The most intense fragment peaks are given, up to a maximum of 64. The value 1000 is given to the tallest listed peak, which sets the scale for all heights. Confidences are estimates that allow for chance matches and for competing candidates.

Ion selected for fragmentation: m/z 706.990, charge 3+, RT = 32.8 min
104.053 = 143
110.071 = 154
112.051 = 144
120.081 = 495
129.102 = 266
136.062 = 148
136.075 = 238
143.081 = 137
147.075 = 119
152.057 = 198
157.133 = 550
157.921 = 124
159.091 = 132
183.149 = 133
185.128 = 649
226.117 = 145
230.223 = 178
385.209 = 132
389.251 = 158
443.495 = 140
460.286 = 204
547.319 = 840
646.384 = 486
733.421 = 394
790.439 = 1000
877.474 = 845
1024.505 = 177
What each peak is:
- y3 +ITR, 389.25
- y4 +A, 460.29
- y5 +S, 547.32
- y6 +V, 646.38
- y7 +S, 733.42
- y8 +G, 790.44
- y9 +S, 877.47
- y10 +M[Oxidation], 1024.51
- b2 +IA, 185.13
- b4 +AE, 385.21
- a2, 157.13
- int. AA, 143.08
- M immonium, 104.05
Leading candidate: IAAEMVDSMM[Oxidation]M[Oxidation]SGSVSAITR
P(correct): 35%
Other contenders: IAAEMVDSM[Oxidation]MM[Oxidation]SGSVSAITR (35%); IAAEM[Oxidation]VDSMMM[Oxidation]SGSVSAITR (25%)
Same sequence; the site is what is uncertain.
Source protein: Penicillin-binding protein activator LpoB (VC_1894, Q9KQV4); Taxon: Vibrio cholerae

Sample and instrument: The origin of the sample is Vibrio cholerae O1 biovar El Tor str. N16961. The sample: material: cell lysate immunoprecipitate; genotype: wild type with empty vector control; treatment: anti-FLAG pull-down; medium: LB; time: mid-log phase. The enzyme used for digestion was trypsin. Instrument and fragmentation method: Q Exactive Plus, HCD.